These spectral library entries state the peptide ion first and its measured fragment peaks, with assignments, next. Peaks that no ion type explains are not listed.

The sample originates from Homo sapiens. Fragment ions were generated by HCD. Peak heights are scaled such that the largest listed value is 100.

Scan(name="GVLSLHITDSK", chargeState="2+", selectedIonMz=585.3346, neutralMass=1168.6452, mz=[110.073, 129.103, 130.087, 147.114, 157.098, 173.130, 201.124, 215.140, 216.135, 223.156, 234.146, 251.152, 270.182, 338.183, 339.204, 349.173, 350.686, 357.215, 450.223, 450.744, 451.269, 467.228, 507.288, 563.305, 579.368, 607.359, 700.366, 720.443, 813.452, 882.466, 900.485, 936.520, 1013.570], RelativeIntensity=[14.8, 100.0, 12.8, 15.3, 33.4, 19.7, 20.6, 14.4, 13.5, 4.6, 93.6, 11.1, 14.4, 18.8, 18.9, 4.2, 13.4, 13.8, 23.9, 22.6, 17.9, 16.2, 31.2, 34.6, 4.2, 17.7, 61.5, 16.1, 30.6, 4.9, 71.5, 37.5, 43.8], annotation=["imm. H", "a2", "y1-NH3", "y1", "b2", "internal LS-CO", "internal LS", "internal IT", "y2-H2O", "internal LH-CO", "y2", "internal LH", "b3", "internal SLH", "b4-H2O", "y3", "y6^2", "b4", "y4", "y8^2", "internal LSLH", "internal HITD", "y9^2", "y5", "a6", "b6", "y6", "b7", "y7", "y8-H2O", "y8", "b9", "y9"])
Match confidence: 0.99

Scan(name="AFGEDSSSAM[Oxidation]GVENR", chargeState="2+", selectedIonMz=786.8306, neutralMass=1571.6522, mz=[187.071, 191.117, 219.112, 276.133, 289.161, 302.098, 334.138, 377.181, 405.175, 418.203, 449.166, 517.271, 520.201, 574.294, 677.779, 721.328, 728.371, 751.318, 792.366, 815.403, 879.395, 902.432, 966.429, 989.464, 1053.460, 1104.486, 1168.486, 1290.550, 1297.538, 1354.552], RelativeIntensity=[24.6, 100.0, 57.6, 36.5, 42.5, 26.4, 16.1, 18.5, 14.8, 69.7, 22.4, 12.9, 16.2, 64.1, 12.5, 60.7, 14.6, 11.9, 58.8, 26.0, 86.3, 20.6, 90.0, 27.1, 74.8, 23.3, 92.5, 21.0, 17.0, 65.2], annotation=["internal GE", "a2", "b2", "b3", "y2", "internal GED", "internal FGE", "a4", "b4", "y3", "internal FGED", "y4", "b5", "y5", "y13^2", "y6", "y7-CH4SO", "y14^2", "y7", "y8-CH4SO", "y8", "y9-CH4SO", "y9", "y10-CH4SO", "y10", "y11-CH4SO", "y11", "y13-CH4SO", "y12", "y13"])
Match confidence: 0.99